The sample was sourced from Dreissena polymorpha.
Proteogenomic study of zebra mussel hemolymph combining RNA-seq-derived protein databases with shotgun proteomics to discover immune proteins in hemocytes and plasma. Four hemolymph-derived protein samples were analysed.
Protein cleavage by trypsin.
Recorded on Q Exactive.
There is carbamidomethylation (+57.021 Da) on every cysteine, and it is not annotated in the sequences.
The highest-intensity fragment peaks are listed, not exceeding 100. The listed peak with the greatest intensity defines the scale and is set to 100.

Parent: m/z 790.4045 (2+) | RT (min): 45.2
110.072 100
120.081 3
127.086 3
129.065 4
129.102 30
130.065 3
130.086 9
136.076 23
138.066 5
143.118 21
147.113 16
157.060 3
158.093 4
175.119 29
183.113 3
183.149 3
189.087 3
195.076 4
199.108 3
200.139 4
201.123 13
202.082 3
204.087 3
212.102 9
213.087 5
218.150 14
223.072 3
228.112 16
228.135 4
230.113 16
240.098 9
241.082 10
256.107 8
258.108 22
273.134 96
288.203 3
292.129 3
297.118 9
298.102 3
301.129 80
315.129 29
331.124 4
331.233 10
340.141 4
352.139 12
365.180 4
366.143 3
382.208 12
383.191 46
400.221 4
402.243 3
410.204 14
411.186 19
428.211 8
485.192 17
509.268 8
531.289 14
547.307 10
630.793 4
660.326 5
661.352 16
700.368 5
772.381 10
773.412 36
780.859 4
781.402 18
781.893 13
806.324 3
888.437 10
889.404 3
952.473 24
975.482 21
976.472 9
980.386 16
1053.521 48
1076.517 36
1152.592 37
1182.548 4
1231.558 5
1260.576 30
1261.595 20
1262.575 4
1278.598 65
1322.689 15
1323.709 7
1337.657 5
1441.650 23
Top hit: QEGIVTYQNSELAK
Match confidence: secure
Not ruled out: -
PTMs: none
Calculated monoisotopic mass: 1578.7890 Da
Backbone bonds with an ion: 10 of 13
Observed mass: 1578.794 Da
Order not shown by the fragments: Q1-E2, Y7-Q8, S10-E11
Peak identities: 1053.521 y(9); 1152.592 y(10); 129.102 y(1)-H2O; 315.129 b(3); 952.473 y(8); 136.076 Imm-Y; 258.108 b(2); 411.186 b(4)-NH3; 781.402 precursor-H2O 2+; 147.113 y(1); 661.352 y(6); 230.113 a(2); 1322.689 y(12); 218.150 y(2); 410.204 b(4)-H2O; 781.893 precursor-NH3 2+; 201.123 y(2)-NH3; 772.381 y(7)-NH3; 331.233 y(3); 547.307 y(5); 241.082 b(2)-NH3; 130.086 y(1)-NH3; 240.098 b(2)-H2O; 297.118 b(3)-H2O; 509.268 b(5)-H2O; 428.211 b(4); 1231.558 b(11)-H2O; 200.139 y(2)-H2O; 400.221 a(4); 331.124 internal NSE; 298.102 b(3)-NH3